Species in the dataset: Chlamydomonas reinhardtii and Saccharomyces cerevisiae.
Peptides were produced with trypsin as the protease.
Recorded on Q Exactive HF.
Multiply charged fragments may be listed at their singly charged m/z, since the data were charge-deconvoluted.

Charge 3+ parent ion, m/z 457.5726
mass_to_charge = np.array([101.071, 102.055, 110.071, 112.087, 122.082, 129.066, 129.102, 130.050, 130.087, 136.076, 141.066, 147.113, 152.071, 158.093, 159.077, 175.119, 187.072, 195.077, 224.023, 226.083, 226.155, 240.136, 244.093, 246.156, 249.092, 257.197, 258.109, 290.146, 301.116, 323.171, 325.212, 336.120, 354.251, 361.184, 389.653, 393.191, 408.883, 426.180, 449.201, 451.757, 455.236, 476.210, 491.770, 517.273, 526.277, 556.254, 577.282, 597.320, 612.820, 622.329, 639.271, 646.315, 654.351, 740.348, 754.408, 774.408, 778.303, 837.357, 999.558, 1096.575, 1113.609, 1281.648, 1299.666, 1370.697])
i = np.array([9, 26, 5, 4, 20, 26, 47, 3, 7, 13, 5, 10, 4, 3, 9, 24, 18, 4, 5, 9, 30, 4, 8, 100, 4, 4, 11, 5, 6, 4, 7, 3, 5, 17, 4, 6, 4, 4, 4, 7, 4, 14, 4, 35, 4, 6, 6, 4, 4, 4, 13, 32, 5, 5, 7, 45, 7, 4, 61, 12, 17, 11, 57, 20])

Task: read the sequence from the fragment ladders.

With m/z 457.5726 and charge 3+, the precursor has a neutral mass of 1369.696 Da.

y series, reading in from the C-terminus, initial value water plus a proton (19.018):
y1 175.119: +156.101 = R
y2 246.156: +71.037 = A
y3 361.184: +115.028 = D
y 517.273: +156.089 = perhaps R, or G + V (order unknown)
y 646.315: +129.042 = E
y 774.408: +128.093 = K
y 999.558: +225.150 = perhaps K + P (order unknown)
y 1113.609: +114.051 = N
y 1299.666: +186.057 = perhaps A + D, or E + G (order unknown)
What is left from the last y ion to MH+: 71.04 = A

Here is the b series, read from the N-terminus and starting from a proton (1.007):
b 129.066: +128.059 = perhaps Q, or A + G (order unknown)
b 258.109: +129.043 = E

The complement of y 1299.666 lies 57.02 from b 129.066: G

Partial sequence: AGEN[gap 225.150]KE[gap 156.089]DAR.

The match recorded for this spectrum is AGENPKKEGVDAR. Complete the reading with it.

PK weighs 225.148, for the gap of 225.150.
GV weighs 156.090, for the gap of 156.089.
Total: 1369.695 Da calculated, 1369.696 Da from the precursor.

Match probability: 99%
Labelled peaks: {"175.119": "y1+", "246.156": "y2+", "361.184": "y3+", "517.273": "y5+", "646.315": "y6+", "774.408": "y7+", "451.757": "y8++", "999.558": "y9+", "1113.609": "y10+", "1299.666": "y12+", "129.066": "b2+", "258.109": "b3+", "158.093": "y1-NH3+", "491.770": "y9-NH3++", "1096.575": "y10-NH3+", "612.820": "y11-H2O++", "1281.648": "y12-H2O+", "290.146": "b6-H2O++", "101.071": "a2+", "1370.697": "precursor+", "159.077": "int GE-CO", "187.072": "int GE", "226.083": "int EN-H2O", "226.155": "int PK", "244.093": "int EN", "257.197": "int KK", "301.116": "int GEN", "354.251": "int PKK", "102.055": "immonium E", "112.087": "immonium R-NH3"}